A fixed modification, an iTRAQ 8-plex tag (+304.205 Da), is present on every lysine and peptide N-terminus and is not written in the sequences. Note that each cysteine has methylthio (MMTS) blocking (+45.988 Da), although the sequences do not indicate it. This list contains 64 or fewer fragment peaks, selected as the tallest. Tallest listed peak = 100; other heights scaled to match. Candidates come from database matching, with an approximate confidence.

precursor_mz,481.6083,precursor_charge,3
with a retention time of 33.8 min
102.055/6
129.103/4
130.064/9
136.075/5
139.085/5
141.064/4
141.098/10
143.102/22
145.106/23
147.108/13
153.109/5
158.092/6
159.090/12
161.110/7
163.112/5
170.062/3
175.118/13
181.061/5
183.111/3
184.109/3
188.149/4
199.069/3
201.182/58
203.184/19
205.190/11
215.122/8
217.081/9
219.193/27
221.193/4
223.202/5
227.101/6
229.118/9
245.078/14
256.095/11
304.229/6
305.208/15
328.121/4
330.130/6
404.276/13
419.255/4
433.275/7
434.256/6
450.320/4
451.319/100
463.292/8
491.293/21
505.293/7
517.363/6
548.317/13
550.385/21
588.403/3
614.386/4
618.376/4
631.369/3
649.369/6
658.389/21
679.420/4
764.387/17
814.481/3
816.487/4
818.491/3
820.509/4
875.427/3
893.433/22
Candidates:
1. WGTDEVK [very strong]
PTMs: only the fixed ones
Precursor mass error: +0.3 ppm
Matched intensity: 34%
Bonds covered: 6 of 6
Protein match: Annexin A4 (ANXA4, P09525)
Neutral mass: 1441.803 Da
Order not fixed by the main ion series: none
Peak identities:
y1	451.319
b5	893.433
y2	550.385
b1	491.293
b4	764.387
b2	548.317
immonium W	159.090
a1	463.292
immonium E	102.055
b3	649.369
y3	679.420
b5-18	875.427

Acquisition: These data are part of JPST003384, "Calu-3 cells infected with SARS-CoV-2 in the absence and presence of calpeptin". The analysed material came from Homo sapiens. Sample details: strain: Calu-3; material: cells. The protease used was trypsin. Mass spectrometer: TripleTOF 5600.